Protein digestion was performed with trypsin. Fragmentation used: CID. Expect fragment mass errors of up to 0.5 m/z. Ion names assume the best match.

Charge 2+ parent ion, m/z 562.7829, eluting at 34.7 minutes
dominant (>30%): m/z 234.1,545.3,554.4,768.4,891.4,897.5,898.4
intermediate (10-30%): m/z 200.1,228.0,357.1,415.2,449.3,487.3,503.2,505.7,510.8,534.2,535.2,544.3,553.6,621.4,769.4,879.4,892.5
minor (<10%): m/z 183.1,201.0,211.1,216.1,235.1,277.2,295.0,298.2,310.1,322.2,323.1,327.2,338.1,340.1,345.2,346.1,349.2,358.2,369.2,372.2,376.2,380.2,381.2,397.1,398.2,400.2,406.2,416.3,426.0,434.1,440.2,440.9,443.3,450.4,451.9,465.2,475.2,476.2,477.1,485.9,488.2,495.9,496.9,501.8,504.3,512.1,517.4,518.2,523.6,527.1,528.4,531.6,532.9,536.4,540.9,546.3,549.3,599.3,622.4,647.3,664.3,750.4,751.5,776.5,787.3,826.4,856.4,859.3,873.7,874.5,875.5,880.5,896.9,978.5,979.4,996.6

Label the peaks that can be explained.
mz,ion
234.1,y2
349.2,y3
534.2,y5
621.4,y6
768.4,y7
897.5,y8
449.3,y8²⁺
505.7,y9²⁺
228.0,b2
357.1,b3
776.5,b7
891.4,b8
978.5,b9
216.1,y2-H2O
750.4,y7-H2O
879.4,y8-H2O
211.1,b2-NH3
340.1,b3-NH3
487.3,b4-NH3
874.5,b8-NH3
200.1,a2
553.6,precursor-H2O²⁺
358.2,b3 M+1
622.4,y6 M+1
769.4,y7 M+1
875.5,b8-NH3 M+1
892.5,b8 M+1
898.4,y8 M+1
979.4,b9 M+1

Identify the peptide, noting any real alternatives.
NIEFSGKDSK
Match probability: 99%

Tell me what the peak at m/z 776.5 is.
The peak at m/z 776.5 is the ion b7, which here means the first 7 residues (NIEFSGK), charge 1+.

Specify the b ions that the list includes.
b2, b3, b7, b8 and b9.

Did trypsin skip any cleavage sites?
Cleavage was missed after K7, for a total of 1.

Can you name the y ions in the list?
y2, y3, y5, y6, y7, y8 and y9.